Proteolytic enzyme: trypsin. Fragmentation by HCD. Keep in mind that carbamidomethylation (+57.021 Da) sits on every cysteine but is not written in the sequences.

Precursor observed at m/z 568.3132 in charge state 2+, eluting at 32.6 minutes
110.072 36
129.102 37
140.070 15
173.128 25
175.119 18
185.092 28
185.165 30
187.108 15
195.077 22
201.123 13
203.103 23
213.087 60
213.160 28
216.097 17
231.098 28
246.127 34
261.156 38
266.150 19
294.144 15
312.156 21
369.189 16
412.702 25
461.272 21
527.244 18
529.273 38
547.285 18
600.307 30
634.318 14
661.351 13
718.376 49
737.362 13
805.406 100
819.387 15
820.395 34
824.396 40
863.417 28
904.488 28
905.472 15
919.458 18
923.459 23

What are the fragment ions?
{"110.07": "imm(H)", "175.12": "y1", "185.17": "a2", "213.16": "b2", "369.19": "y6++", "412.70": "y7++", "529.27": "y4", "600.31": "y5", "737.36": "y6", "824.40": "y7", "905.47": "y8-H2O", "923.46": "y8"}

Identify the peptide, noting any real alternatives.
VLVSHAPQER (99%)

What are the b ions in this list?
b2.